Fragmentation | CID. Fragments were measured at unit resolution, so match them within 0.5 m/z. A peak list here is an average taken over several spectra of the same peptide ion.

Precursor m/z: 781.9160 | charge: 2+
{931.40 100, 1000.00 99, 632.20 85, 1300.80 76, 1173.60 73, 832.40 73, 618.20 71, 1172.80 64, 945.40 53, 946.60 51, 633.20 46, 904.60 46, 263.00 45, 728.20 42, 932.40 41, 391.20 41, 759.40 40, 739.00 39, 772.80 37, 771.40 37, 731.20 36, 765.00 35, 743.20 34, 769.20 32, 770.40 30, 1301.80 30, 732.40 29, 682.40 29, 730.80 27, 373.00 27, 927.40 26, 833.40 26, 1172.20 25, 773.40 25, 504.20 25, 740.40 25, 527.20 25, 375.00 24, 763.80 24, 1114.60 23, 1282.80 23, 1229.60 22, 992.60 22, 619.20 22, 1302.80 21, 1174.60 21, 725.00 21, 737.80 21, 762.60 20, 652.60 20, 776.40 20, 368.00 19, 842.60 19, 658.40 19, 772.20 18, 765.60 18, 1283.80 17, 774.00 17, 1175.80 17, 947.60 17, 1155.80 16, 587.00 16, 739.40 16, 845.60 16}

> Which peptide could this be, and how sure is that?
VFSQAVSLLNIQPM[Oxidation]
Estimated confidence: firm
Lower-ranked matches: none found

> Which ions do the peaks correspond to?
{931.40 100 [y8], 1000.00 99 [n/a], 632.20 85 [b6], 1300.80 76 [b12], 1173.60 73 [n/a], 832.40 73 [b8], 618.20 71 [y5], 1172.80 64 [n/a], 945.40 53 [b9], 946.60 51 [n/a], 633.20 46 [b6 isotope], 904.60 46 [n/a], 263.00 45 [y2], 728.20 42 [n/a], 932.40 41 [y8 isotope], 391.20 41 [y3], 759.40 40 [n/a], 739.00 39 [n/a], 772.80 37 [precursor-H2O++], 771.40 37 [n/a], 731.20 36 [y6], 765.00 35 [n/a], 743.20 34 [n/a], 769.20 32 [n/a], 770.40 30 [n/a], 1301.80 30 [b12 isotope], 732.40 29 [n/a], 682.40 29 [n/a], 730.80 27 [n/a], 373.00 27 [y3-H2O], 927.40 26 [b9-H2O], 833.40 26 [b8 isotope], 1172.20 25 [n/a], 773.40 25 [n/a], 504.20 25 [y4], 740.40 25 [n/a], 527.20 25 [n/a], 375.00 24 [n/a], 763.80 24 [n/a], 1114.60 23 [n/a], 1282.80 23 [n/a], 1229.60 22 [y11], 992.60 22 [n/a], 619.20 22 [y5 isotope], 1302.80 21 [n/a], 1174.60 21 [n/a], 725.00 21 [n/a], 737.80 21 [n/a], 762.60 20 [n/a], 652.60 20 [n/a], 776.40 20 [n/a], 368.00 19 [n/a], 842.60 19 [n/a], 658.40 19 [n/a], 772.20 18 [n/a], 765.60 18 [n/a], 1283.80 17 [n/a], 774.00 17 [n/a], 1175.80 17 [n/a], 947.60 17 [n/a], 1155.80 16 [n/a], 587.00 16 [n/a], 739.40 16 [n/a], 845.60 16 [n/a]}

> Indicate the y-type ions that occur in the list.
y2, y3, y4, y5, y6, y8 and y11.

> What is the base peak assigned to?
The annotation at m/z 931.40 is y8, which stands for the last 8 residues (SLLNIQPM), charge 1+.

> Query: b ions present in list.
b6, b8, b9 and b12.

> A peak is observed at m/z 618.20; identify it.
At m/z 618.20: y5, corresponding to the last 5 residues (NIQPM), charge 1+.